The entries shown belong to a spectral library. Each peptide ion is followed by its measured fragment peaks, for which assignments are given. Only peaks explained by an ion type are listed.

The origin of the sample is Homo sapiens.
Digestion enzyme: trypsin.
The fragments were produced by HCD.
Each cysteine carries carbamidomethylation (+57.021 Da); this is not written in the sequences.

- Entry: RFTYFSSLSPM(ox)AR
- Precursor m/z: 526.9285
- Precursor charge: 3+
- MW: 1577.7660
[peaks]
1. 112.09: 6 = immonium R-NH3
2. 120.08: 100 = immonium F
3. 136.08: 64 = immonium Y
4. 175.12: 36 = y1
5. 245.63: 10 = y4^2
6. 405.22: 9 = b3
7. 426.25: 28 = y4-CH4SO
8. 490.24: 22 = y4
9. 513.28: 33 = y5-CH4SO
10. 540.29: 18 = a4
11. 568.29: 32 = b4
12. 577.28: 23 = y5
13. 626.36: 7 = y6-CH4SO
14. 687.36: 13 = a5
15. 690.36: 8 = y6
16. 713.39: 8 = y7-CH4SO
17. 715.34: 9 = b5
18. 784.37: 10 = b6-H2O
19. 861.42: 8 = a7
20. 871.41: 17 = b7-H2O
21. 889.43: 12 = b7
Estimated confidence: very high

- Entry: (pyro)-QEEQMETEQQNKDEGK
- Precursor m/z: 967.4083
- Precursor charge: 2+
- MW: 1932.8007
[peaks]
1. 129.10: 12 = y1-H2O
2. 130.09: 5 = y1-NH3
3. 147.11: 8 = y1
4. 186.12: 6 = y2-H2O
5. 204.13: 27 = y2
6. 213.09: 9 = a2
7. 240.10: 23 = internal EQ-H2O
8. 241.08: 27 = b2
9. 243.08: 5 = internal ME-H2O
10. 258.11: 30 = internal EQ
11. 261.09: 8 = internal ME
12. 315.17: 15 = y3-H2O
13. 333.18: 15 = y3
14. 342.13: 9 = a3
15. 352.11: 7 = b3-H2O
16. 359.16: 6 = internal TEQ
17. 369.14: 5 = internal EEQ-H2O
18. 370.12: 43 = b3
19. 387.15: 31 = internal EEQ
20. 389.15: 7 = internal EQM
21. 448.20: 29 = y4
22. 470.19: 18 = a4
23. 480.17: 15 = b4-H2O
24. 487.22: 5 = internal TEQQ
25. 498.18: 100 = b4
26. 518.19: 7 = internal EEQM
27. 558.29: 6 = y5-H2O
28. 576.30: 19 = y5
29. 611.22: 5 = b5-H2O
30. 629.22: 28 = b5
31. 690.34: 30 = y6
32. 718.82: 5 = y12^2
33. 758.27: 10 = b6
34. 774.34: 5 = y13-NH3^2
35. 774.84: 6 = y13-NH3^2 isotope
36. 801.37: 9 = y7-NH3
37. 818.40: 15 = y7
38. 859.32: 7 = b7
39. 929.44: 18 = y8-NH3
40. 946.46: 11 = y8
41. 958.90: 8 = p-NH3^2
42. 1057.50: 7 = y9-H2O
43. 1058.48: 6 = y9-NH3
44. 1075.51: 23 = y9
45. 1158.55: 6 = y10-H2O
46. 1159.52: 8 = y10-NH3
47. 1176.55: 40 = y10
48. 1287.58: 11 = y11-H2O
49. 1305.59: 27 = y11
50. 1419.61: 5 = y12-NH3
51. 1436.64: 16 = y12
52. 1601.65: 7 = b13
Estimated confidence: very high

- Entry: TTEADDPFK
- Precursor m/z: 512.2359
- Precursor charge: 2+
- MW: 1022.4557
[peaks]
1. 102.06: 32 = immonium E
2. 120.08: 52 = immonium F
3. 129.10: 70 = y1-H2O
4. 130.09: 100 = y1-NH3
5. 147.11: 62 = y1
6. 159.08: 12 = internal AD-CO
7. 175.11: 60 = a2
8. 185.09: 29 = b2-H2O
9. 187.07: 8 = internal AD
10. 203.10: 48 = b2
11. 213.09: 4 = internal DP
12. 217.13: 15 = internal PF-CO
13. 231.10: 13 = internal TE
14. 245.13: 15 = internal PF
15. 294.18: 23 = y2
16. 314.13: 10 = b3-H2O
17. 391.23: 77 = y3
18. 506.26: 14 = y4
19. 621.29: 9 = y5
20. 692.33: 28 = y6
21. 803.35: 12 = y7-H2O
22. 821.37: 47 = y7
23. 922.41: 9 = y8
Estimated confidence: very high

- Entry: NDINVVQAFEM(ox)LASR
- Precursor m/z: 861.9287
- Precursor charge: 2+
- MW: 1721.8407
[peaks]
1. 175.12: 8 = y1
2. 186.12: 6 = internal NV-CO
3. 214.12: 14 = internal NV
4. 228.13: 27 = internal IN
5. 230.08: 85 = b2
6. 262.15: 29 = y2
7. 313.19: 6 = internal NVV
8. 333.19: 9 = y3
9. 343.16: 87 = b3
10. 440.17: 10 = b4-NH3
11. 457.20: 60 = b4
12. 539.25: 36 = b5-NH3
13. 556.27: 67 = b5
14. 638.32: 10 = b6-NH3
15. 655.34: 12 = b6
16. 722.36: 12 = y6
17. 869.42: 35 = y7
18. 876.45: 36 = y8-CH4SO
19. 940.46: 59 = y8
20. 1004.51: 48 = y9-CH4SO
21. 1051.49: 14 = y9-NH3
22. 1068.51: 85 = y9
23. 1167.58: 100 = y10
24. 1266.66: 24 = y11
25. 1316.69: 10 = y12-CH4SO
26. 1380.69: 34 = y12
Estimated confidence: very high